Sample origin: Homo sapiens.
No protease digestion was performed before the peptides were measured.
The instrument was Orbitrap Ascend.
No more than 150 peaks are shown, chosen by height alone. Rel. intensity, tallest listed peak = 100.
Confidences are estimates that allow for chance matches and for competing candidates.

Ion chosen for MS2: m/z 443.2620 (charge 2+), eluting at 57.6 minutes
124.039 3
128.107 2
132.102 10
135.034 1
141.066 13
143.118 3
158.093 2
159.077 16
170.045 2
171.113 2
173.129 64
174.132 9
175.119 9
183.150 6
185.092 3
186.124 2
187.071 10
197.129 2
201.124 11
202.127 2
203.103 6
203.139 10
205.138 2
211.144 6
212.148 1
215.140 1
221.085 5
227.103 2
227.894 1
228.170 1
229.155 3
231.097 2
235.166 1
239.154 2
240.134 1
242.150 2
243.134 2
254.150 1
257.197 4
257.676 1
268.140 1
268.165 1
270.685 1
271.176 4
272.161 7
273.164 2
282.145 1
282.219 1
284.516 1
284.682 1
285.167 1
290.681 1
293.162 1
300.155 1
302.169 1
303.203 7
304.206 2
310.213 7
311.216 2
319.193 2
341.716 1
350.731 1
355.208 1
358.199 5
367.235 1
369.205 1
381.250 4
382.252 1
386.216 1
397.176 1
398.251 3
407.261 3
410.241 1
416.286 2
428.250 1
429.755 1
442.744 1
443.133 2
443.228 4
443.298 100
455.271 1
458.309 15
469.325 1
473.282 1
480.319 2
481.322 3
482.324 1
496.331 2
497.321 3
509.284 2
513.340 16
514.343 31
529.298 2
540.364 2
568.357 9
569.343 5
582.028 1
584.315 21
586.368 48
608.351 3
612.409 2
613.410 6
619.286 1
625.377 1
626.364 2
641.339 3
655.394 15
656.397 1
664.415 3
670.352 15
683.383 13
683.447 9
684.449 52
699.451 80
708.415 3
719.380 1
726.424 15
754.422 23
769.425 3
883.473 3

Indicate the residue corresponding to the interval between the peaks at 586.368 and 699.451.
The spacing comes out at 113.083. That corresponds to leucine or isoleucine (L/I), residue mass 113.084.

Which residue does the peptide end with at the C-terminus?
Leucine or isoleucine, symbol L/I.

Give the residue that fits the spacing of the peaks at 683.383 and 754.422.
Subtraction gives 71.039, which matches the residue mass of alanine (A) (71.037).

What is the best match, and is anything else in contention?
GELQRVAL
Estimated confidence: 99%

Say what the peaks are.
132.102 -> y1, 159.077 -> a2, 187.071 -> b2, 203.139 -> y2, 272.161 -> a3, 273.164 -> a3 isotope, 282.145 -> b3-18, 300.155 -> b3, 341.716 -> y6-17^2+, 369.205 -> b7-17^2+, 398.251 -> LQR internal, 455.271 -> QRVA internal, 458.309 -> y4, 497.321 -> LQRV internal, 569.343 -> y5-17, 584.315 -> b5, 586.368 -> y5, 655.394 -> a6, 656.397 -> a6 isotope, 683.383 -> b6, 699.451 -> y6, 726.424 -> a7, 754.422 -> b7
Probably mixed in: TVAVPLVGK (2+), giving 201.124 -> b2, 303.203 -> y3, 416.286 -> y4, 513.340 -> y5, 612.409 -> y6, 683.447 -> y7